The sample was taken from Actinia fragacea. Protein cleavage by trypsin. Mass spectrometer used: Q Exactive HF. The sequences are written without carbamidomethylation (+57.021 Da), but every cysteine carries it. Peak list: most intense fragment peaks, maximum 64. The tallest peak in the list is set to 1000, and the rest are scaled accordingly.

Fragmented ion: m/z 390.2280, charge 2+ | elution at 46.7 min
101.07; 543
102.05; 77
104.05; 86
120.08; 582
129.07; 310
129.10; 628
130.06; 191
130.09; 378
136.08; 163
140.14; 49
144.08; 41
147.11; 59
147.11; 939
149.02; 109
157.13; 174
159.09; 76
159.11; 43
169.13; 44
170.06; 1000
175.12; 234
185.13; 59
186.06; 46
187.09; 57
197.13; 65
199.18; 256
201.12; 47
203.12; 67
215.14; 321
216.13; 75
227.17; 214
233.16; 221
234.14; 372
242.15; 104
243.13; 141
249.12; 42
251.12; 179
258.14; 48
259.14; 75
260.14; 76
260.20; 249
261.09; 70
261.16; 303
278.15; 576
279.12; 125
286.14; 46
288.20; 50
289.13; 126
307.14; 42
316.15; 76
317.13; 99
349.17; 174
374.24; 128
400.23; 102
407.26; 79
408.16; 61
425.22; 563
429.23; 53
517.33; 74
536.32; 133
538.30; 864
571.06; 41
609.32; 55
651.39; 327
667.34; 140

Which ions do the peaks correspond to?
  101.07 a2
  104.05 immonium M
  120.08 immonium F
  129.07 b2
  129.10 y1-H2O
  130.09 y1-NH3
  147.11 y1
  157.13 internal AI-CO
  185.13 internal AI
  199.18 internal IL-CO
  227.17 internal IL
  233.16 internal LF-CO
  242.15 b3
  251.12 internal FM-CO
  260.14 y2-H2O
  261.16 internal LF
  278.15 y2
  279.12 internal FM
  374.24 internal ILF
  425.22 y3
  538.30 y4
  651.39 y5

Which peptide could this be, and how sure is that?
GAILFMK
Match probability: 99%

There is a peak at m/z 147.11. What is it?
m/z 147.11 is y1: the last residue (K), charge 1+.

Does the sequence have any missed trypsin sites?
No missed sites.

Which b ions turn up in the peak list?
b2 and b3.